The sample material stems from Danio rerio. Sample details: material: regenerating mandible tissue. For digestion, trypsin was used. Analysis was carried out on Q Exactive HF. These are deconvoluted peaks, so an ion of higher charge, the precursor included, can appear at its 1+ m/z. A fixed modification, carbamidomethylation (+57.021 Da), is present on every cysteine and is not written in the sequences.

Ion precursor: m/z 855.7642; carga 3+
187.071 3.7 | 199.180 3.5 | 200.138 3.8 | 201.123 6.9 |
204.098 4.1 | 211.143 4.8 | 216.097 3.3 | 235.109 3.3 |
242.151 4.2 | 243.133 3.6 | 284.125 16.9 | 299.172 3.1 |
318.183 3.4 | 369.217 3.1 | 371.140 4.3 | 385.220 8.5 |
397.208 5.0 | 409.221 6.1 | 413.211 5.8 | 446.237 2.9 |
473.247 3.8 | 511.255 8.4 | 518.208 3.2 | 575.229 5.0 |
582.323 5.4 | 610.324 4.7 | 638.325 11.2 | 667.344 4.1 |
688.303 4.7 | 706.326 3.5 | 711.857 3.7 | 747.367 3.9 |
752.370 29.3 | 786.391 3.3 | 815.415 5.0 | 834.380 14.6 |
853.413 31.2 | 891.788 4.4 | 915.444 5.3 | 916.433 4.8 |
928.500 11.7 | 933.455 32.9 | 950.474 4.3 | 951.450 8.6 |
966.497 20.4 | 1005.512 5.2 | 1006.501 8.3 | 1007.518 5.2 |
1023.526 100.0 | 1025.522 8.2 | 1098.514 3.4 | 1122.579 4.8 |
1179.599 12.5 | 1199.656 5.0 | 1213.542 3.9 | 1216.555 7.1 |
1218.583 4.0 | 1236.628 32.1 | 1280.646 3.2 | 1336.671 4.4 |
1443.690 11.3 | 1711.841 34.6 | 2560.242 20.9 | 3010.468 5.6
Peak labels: 409.221 (y3), 638.325 (y5), 752.370 (y6), 853.413 (y7), 966.497 (y8), 1023.526 (y9), 1122.579 (y10), 1179.599 (y11), 1236.628 (y12), 706.326 (b7), 834.380 (b8), 933.455 (b9), 1216.555 (b12), 1443.690 (b15), 1005.512 (y9-H2O), 1006.501 (y9-NH3), 371.140 (b4-H2O), 518.208 (b5-H2O), 575.229 (b6-H2O), 688.303 (b7-H2O), 915.444 (b9-H2O), 916.433 (b9-NH3), 187.071 (int AD), 216.097 (int TN), 235.109 (int YA), 242.151 (int LQ), 284.125 (int PAD), 299.172 (int GLQ), 318.183 (int FGL), 397.208 (int PADL), 446.237 (int FGLQ)
Proposed peptide: EMGAFGLQVPADLGGVGLTNTQYAR - 0.99
Chemical formula: C112H177N31O36S
Precursor mass error: +0.6 ppm
Bond coverage: 13 of 24
Protein match: Very long-chain specific acyl-CoA dehydrogenase, mitochondrial (acadvl, A0AB32TU96)
Position in protein: 143-167
Observed mass: 2564.271 Da